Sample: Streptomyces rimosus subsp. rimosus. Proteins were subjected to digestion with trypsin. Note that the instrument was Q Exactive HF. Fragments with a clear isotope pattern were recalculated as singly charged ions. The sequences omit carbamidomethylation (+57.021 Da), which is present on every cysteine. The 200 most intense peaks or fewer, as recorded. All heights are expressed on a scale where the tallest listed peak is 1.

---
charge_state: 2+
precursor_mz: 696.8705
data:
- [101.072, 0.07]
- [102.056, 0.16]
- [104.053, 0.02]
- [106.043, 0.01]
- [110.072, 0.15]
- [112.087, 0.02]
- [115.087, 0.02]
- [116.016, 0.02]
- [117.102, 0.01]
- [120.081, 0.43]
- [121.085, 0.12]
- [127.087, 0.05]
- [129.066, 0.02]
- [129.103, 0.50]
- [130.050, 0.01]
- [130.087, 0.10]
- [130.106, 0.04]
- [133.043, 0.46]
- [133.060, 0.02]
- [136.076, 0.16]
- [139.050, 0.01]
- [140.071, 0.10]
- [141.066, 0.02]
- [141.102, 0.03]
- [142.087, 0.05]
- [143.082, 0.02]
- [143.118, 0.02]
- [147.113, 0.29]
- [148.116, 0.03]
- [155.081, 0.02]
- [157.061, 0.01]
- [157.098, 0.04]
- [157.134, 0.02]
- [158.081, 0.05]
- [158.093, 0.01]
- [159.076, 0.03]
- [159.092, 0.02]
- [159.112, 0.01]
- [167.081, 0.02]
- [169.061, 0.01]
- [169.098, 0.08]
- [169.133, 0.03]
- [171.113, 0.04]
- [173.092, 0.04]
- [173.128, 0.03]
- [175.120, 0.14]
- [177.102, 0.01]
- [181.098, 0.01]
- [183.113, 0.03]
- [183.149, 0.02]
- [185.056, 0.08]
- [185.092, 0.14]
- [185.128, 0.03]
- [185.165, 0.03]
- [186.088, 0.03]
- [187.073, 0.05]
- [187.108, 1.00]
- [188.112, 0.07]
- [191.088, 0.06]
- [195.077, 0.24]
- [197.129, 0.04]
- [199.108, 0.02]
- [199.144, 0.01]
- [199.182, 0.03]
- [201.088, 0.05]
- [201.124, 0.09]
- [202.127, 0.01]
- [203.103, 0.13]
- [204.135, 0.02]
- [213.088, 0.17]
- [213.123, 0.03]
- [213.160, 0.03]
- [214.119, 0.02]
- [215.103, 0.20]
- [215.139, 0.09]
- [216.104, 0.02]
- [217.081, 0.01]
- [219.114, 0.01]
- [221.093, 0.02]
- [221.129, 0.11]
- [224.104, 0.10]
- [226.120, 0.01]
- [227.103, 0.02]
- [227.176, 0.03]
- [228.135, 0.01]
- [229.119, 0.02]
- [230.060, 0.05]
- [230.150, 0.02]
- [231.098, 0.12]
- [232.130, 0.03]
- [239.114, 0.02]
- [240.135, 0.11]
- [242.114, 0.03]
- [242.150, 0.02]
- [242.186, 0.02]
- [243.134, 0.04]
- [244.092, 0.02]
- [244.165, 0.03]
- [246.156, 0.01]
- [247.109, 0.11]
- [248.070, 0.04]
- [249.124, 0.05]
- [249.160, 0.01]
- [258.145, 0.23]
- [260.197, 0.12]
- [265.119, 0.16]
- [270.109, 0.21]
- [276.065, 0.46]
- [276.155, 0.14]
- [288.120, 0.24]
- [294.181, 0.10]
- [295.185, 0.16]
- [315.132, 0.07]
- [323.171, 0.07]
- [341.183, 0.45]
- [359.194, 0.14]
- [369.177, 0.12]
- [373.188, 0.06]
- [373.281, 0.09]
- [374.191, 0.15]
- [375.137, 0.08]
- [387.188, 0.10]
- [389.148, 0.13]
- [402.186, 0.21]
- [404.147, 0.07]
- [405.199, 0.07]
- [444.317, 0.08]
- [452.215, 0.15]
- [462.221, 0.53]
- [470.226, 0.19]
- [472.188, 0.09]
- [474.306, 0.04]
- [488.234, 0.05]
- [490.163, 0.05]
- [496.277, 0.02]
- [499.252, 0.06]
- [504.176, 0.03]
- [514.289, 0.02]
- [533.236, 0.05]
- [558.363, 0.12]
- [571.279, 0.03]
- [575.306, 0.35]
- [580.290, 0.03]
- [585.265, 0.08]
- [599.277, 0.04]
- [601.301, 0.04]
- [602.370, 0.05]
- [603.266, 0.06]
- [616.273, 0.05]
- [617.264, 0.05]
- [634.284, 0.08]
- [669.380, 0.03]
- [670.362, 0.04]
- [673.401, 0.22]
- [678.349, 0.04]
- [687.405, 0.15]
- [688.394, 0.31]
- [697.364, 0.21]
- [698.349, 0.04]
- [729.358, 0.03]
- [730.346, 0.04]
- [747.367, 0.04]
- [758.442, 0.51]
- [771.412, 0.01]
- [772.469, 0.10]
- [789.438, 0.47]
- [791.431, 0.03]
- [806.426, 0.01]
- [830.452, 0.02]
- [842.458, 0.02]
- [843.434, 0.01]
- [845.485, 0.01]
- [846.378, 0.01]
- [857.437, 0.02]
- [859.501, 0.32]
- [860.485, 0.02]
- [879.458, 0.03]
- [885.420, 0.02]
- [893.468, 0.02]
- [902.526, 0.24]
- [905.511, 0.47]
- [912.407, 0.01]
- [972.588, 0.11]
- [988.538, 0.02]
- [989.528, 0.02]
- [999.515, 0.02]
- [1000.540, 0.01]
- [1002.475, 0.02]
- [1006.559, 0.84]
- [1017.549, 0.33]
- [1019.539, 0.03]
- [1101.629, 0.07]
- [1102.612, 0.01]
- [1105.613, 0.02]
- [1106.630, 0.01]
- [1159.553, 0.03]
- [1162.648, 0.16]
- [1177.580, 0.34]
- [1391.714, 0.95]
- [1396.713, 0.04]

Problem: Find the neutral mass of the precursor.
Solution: 1391.726 Da [(m/z − 1.00728) × 2].

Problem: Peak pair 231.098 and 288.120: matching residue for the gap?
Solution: Here the gap is 57.022, a match for glycine (G) with its residue mass of 57.021.

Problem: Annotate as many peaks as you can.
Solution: y9 at 1006.559, y7 at 758.442, y1-H2O at 129.103, y8 at 905.511, imm(F) at 120.081, y1 at 147.113, b3 at 288.120, internal-TGV at 258.145, b3-H2O at 270.109, b5-H2O at 470.226, b2-H2O at 213.088, y11 at 1162.648, a1 at 102.056, y6 at 687.405, a4 at 359.194, a2 at 203.103, b4-H2O at 369.177, y5 at 558.363, imm(F) isotope at 121.085, y2 at 260.197, b2 at 231.098, internal-TGV-H2O at 240.135, b4 at 387.188, y1-NH3 at 130.087, y3 at 373.281, y4 at 444.317, internal-AEN at 315.132, b5 at 488.234, y1-H2O isotope at 130.106, y1 isotope at 148.116, y2-H2O at 242.186, y9-NH3 at 989.528

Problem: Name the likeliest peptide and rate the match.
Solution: ETGVTFAENALLK
Estimated confidence: firm

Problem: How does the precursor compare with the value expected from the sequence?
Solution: Calculation gives m/z 696.8721, hence an error of -2.3 ppm.

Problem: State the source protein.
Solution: dITP/XTP pyrophosphatase (rdgB, A0ABY3Z7S4), residues 44 to 56.